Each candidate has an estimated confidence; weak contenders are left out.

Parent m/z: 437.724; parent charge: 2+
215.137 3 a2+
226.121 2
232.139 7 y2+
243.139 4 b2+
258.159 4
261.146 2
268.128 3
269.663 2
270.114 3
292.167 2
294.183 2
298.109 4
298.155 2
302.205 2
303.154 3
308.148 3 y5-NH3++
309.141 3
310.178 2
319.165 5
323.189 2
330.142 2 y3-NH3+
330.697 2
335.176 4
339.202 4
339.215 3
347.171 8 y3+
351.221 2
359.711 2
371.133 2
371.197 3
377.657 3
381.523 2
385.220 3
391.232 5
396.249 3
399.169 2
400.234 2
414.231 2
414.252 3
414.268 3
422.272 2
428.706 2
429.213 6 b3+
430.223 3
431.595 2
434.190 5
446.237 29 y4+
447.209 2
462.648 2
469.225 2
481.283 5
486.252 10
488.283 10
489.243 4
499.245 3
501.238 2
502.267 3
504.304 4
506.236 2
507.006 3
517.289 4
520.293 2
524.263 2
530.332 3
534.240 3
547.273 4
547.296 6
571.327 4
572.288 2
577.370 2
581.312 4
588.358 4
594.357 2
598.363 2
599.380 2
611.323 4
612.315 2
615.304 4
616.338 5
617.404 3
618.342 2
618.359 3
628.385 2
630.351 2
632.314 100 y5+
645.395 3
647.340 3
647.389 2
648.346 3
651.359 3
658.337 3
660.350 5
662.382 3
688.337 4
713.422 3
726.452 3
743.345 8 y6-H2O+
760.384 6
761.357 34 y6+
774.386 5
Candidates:
1. LEWVDGR, high
Monoisotopic mass: 873.4345 Da; Matched intensity: 42%; Precursor neutral mass: 873.433 Da

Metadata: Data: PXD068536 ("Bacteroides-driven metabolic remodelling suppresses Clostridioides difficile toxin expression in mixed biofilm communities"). The sample material stems from Phocaeicola dorei CL02T00C15. The study asks how Bacteroides species change Clostridioides difficile toxin expression in mixed biofilms. Proteomics compares Phocaeicola (Bacteroides) dorei biofilms grown alone with biofilms co-cultured with C. difficile, three biological replicates each. Sample details: strain: CL02T00C15; medium: SAB+ broth. Cleaved with trypsin. For these measurements the instrument was timsTOF Pro.